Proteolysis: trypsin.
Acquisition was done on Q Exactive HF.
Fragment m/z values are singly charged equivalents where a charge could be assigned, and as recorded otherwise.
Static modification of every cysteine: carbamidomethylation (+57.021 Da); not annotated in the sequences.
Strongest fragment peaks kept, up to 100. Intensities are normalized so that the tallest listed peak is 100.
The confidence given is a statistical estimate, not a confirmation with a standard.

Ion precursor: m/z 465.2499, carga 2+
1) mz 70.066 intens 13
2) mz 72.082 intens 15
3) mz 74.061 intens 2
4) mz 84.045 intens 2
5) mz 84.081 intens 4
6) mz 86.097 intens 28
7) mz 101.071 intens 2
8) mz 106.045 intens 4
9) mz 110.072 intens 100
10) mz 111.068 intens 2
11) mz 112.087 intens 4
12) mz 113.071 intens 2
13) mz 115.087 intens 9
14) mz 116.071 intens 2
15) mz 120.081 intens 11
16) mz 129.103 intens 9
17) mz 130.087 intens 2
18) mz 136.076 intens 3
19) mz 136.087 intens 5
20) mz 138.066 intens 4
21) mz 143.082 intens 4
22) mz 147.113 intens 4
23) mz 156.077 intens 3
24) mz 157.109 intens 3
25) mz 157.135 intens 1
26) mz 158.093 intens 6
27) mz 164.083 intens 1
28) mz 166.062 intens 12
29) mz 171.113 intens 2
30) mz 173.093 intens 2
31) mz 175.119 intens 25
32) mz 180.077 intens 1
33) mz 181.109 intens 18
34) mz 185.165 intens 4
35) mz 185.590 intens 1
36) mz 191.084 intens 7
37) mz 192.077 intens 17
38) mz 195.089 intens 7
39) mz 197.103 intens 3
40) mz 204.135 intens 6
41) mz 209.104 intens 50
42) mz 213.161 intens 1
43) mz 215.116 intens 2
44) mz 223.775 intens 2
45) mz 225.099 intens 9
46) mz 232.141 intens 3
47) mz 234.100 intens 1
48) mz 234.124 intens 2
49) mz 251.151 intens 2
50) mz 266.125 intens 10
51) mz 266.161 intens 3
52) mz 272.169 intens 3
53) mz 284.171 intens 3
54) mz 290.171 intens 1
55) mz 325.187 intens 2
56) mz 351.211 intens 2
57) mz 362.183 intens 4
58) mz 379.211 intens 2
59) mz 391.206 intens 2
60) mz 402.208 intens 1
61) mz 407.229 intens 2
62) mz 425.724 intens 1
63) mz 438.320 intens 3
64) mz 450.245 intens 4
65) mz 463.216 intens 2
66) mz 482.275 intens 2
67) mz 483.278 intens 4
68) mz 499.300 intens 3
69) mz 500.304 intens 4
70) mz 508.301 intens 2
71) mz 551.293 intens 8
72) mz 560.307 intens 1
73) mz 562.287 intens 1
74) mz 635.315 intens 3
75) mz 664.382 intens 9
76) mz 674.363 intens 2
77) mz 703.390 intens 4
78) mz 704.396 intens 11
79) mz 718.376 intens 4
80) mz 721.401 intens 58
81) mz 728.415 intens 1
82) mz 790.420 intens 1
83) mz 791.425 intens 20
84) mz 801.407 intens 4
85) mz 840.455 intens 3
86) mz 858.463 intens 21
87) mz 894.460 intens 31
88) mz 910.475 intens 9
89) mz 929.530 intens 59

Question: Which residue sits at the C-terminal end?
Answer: R = arginine.

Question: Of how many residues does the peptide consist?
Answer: Residue count: 9.

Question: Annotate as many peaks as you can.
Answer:
175.119 y1 +R
232.141 y2 +G
450.245 y4 +AF
664.382 y6 +LT
721.401 y7 +G
858.463 y8 +H
209.104 b2 +AH
266.125 b3 +G
379.211 b4 +L
551.293 b6 +TA
157.109 y1-H2O
158.093 y1-NH3
215.116 y2-NH3
362.183 y3-NH3
703.390 y7-H2O
840.455 y8-H2O
181.109 a2
171.113 GL internal
173.093 TA internal
195.089 HG internal
74.061 Imm-T
86.097 Imm-L/I
110.072 Imm-H
112.087 Imm-R-NH3
120.081 Imm-F

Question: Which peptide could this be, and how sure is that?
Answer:
1. AHGLTAFGR 0.99

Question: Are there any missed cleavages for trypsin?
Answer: None were missed.

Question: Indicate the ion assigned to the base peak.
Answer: Identity of m/z 110.072: Imm-H - the immonium ion of histidine.

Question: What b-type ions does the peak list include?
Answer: b2, b3, b4 and b6.